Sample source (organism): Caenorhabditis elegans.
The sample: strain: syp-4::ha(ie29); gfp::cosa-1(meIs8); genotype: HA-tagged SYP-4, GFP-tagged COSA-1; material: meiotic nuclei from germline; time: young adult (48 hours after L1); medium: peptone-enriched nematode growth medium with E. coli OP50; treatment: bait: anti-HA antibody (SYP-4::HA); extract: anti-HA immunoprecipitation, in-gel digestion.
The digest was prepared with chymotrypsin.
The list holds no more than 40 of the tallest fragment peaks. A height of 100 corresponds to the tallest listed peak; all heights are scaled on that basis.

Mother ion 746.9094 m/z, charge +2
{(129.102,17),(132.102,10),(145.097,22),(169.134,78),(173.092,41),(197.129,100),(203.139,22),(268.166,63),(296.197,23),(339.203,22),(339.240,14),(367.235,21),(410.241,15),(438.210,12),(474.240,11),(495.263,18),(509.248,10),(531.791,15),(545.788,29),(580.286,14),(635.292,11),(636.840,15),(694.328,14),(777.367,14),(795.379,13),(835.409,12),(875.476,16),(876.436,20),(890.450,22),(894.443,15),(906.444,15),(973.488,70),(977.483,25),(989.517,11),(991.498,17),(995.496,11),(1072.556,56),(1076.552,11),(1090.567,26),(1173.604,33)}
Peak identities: y1 at 132.102 | internal AT-CO at 145.097 | a2 at 169.134 | internal AT at 173.092 | b2 at 197.129 | y2 at 203.139 | internal PVA at 268.166 | b3 at 296.197 | internal PVAA at 339.203 | a4 at 339.240 | b4 at 367.235 | internal PVAAA at 410.241 | b11^2 at 495.263 | b12^2 at 545.788 | b14-H2O^2 at 636.840 | b10 at 875.476 | b11 at 989.517 | b12-H2O at 1072.556 | b12 at 1090.567
First choice: VPVAAATGHANTVTAL [confident]
Mods: none
Chemical formula: C65H109N19O21
Calculated monoisotopic mass: 1491.8045 Da
Share of listed intensity explained: 61%
Bonds covered: 8 of 15
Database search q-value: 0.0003
Protein's organism: Caenorhabditis elegans
Order taken from the database: V1-P2, A5-A10, V13-T14